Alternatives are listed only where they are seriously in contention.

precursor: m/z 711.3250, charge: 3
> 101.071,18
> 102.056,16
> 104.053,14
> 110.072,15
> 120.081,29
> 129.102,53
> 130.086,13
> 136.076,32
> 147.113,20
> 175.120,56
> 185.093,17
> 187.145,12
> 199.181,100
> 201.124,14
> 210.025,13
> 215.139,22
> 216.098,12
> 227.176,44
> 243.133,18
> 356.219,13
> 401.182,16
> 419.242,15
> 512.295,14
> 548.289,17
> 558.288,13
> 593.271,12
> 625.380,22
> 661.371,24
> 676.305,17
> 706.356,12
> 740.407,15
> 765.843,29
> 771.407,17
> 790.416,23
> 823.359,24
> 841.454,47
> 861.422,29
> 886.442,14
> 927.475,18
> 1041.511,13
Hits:
1) LIEMN(+0.98)GGGTGC(+57.02)NHELEMIR [0.99]
Chemical formula: C86H142N26O31S3
Theoretical neutral mass: 2130.9496 Da
Share of listed intensity explained: 51%
Backbone bonds with an ion: 11 of 18
Observed mass: 2130.953 Da
Order taken from the database: G6-C11, M17-I18
Ions assigned: a2 (199.18); y1 (175.12); b2 (227.18); y14^2 (765.84); y5 (661.37); y15^2 (823.36); y6 (790.42); int IE-28 (215.14); y7 (927.48); int IE (243.13); y4 (548.29); immonium E (102.06); immonium H (110.07); y3 (419.24); immonium M (104.05); b3 (356.22); y8 (1041.51); int GGT (216.10)

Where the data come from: Species of origin: Homo sapiens. Conditions of this sample: material: purified centrosomes; extract: centrosome fraction; method: nanoLC-MS/MS, Q Exactive. The protease here was trypsin. Precursors were fragmented using HCD.